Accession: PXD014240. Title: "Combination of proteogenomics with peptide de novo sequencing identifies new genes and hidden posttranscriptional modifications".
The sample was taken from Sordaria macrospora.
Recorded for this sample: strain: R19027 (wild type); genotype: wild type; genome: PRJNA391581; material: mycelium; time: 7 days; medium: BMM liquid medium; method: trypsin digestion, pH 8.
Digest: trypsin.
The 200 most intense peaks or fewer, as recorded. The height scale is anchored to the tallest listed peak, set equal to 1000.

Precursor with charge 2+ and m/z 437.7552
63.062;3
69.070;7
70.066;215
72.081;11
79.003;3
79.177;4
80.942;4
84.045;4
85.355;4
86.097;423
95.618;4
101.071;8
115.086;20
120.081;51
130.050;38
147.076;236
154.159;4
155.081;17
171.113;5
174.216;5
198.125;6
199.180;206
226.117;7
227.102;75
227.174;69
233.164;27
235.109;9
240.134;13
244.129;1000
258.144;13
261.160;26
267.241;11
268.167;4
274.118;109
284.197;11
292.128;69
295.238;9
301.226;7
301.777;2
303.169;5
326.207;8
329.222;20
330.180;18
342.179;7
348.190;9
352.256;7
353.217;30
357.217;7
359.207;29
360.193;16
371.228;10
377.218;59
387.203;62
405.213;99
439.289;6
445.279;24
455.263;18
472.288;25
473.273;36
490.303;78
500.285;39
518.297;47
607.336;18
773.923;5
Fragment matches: 70.066 [immonium P]; 84.045 [immonium Q-NH3]; 86.097 [immonium L/I]; 101.071 [immonium Q]; 120.081 [immonium F]; 130.050 [y1-NH3+]; 147.076 [y1+]; 171.113 [internal-LG]; 199.180 [a2+]; 226.117 [y2-H2O+]; 227.102 [y2-NH3+]; 227.174 [b2+]; 233.164 [internal-FI-CO]; 235.109 [internal-SF]; 240.134 [internal-LGS-H2O]; 244.129 [y2+]; 258.144 [internal-LGS]; 261.160 [internal-FI]; 274.118 [internal-GSF-H2O]; 284.197 [b3+]; 292.128 [internal-GSF]; 330.180 [internal-SFI-H2O]; 348.190 [internal-SFI]; 353.217 [b4-H2O+]; 371.228 [b4+]; 405.213 [internal-LGSF]; 490.303 [a5+]; 500.285 [b5-H2O+]; 518.297 [b5+]
Candidate: ILGSFIPQ
ID confidence: confident, 98%
Calculated monoisotopic mass: 873.4960 Da | Explained intensity: 86% | Cleavages seen: 6 of 7 | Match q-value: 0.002 | Precursor neutral mass: 873.496 Da | Order not shown by the fragments: none